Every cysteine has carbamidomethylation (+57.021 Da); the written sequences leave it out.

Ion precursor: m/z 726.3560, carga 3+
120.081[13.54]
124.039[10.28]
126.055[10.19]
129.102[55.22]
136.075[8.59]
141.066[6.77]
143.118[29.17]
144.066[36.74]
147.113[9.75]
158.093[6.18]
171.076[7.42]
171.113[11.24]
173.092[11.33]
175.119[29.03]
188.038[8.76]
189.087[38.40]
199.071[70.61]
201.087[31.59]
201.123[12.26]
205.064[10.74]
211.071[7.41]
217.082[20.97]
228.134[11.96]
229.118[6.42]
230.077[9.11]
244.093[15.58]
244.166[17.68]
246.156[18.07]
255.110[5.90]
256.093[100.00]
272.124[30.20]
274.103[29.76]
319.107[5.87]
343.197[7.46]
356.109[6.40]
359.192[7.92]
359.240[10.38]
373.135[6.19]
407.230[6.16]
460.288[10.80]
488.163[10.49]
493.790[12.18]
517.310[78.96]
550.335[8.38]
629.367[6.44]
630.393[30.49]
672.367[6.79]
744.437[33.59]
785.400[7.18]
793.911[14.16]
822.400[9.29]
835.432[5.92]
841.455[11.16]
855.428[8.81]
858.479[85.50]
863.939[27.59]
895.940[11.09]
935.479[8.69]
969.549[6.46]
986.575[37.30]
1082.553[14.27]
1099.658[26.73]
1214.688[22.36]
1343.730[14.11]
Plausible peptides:
  DTGLGM[+15.9949]NEEDLKNNLGTIAR (near certain, 99%)
Modified residues: oxidation on M6
Formula: C88H149N27O35S
Error: +1.4 ppm
Explained intensity: 72%
Bonds covered: 16 of 19
From protein: Chaperone protein HtpG (htpG, P61188)
Protein's organism: Treponema denticola
Neutral mass: 2176.046 Da
Peak identities:
120.081[13.54] "?"
124.039[10.28] "?"
126.055[10.19] "?"
129.102[55.22] "?"
136.075[8.59] "?"
141.066[6.77] "?"
143.118[29.17] "internal GL-CO"
144.066[36.74] "?"
147.113[9.75] "?"
158.093[6.18] "y1-NH3"
171.076[7.42] "?"
171.113[11.24] "internal GL"
173.092[11.33] "?"
175.119[29.03] "y1"
188.038[8.76] "?"
189.087[38.40] "a2"
199.071[70.61] "b2-H2O"
201.087[31.59] "?"
201.123[12.26] "internal DL-CO"
205.064[10.74] "internal GM[+15.9949]"
211.071[7.41] "?"
217.082[20.97] "b2"
228.134[11.96] "internal NL"
229.118[6.42] "internal DL"
230.077[9.11] "?"
244.093[15.58] "internal NE"
244.166[17.68] "?"
246.156[18.07] "y2"
255.110[5.90] "?"
256.093[100.00] "b3-H2O"
272.124[30.20] "?"
274.103[29.76] "b3"
319.107[5.87] "internal GM[+15.9949]N"
343.197[7.46] "internal GTIA"
356.109[6.40] "?"
359.192[7.92] "?"
359.240[10.38] "y3"
373.135[6.19] "internal NEE"
407.230[6.16] "?"
460.288[10.80] "y4"
488.163[10.49] "internal NEED"
493.790[12.18] "y9++"
517.310[78.96] "y5"
550.335[8.38] "y10++"
629.367[6.44] "?"
630.393[30.49] "y6"
672.367[6.79] "y12++"
744.437[33.59] "y7"
785.400[7.18] "y14-NH3++"
793.911[14.16] "y14++"
822.400[9.29] "?"
835.432[5.92] "?"
841.455[11.16] "y8-NH3"
855.428[8.81] "?"
858.479[85.50] "y8"
863.939[27.59] "y16-CH4SO++"
895.940[11.09] "y16++"
935.479[8.69] "?"
969.549[6.46] "y9-NH3"
986.575[37.30] "y9"
1082.553[14.27] "?"
1099.658[26.73] "y10"
1214.688[22.36] "y11"
1343.730[14.11] "y12"

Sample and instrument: The material is from Treponema denticola ATCC 35405. Conditions of this sample: strain: ATCC 35405. Peptides were generated by digestion with trypsin. Which instrument? Q Exactive.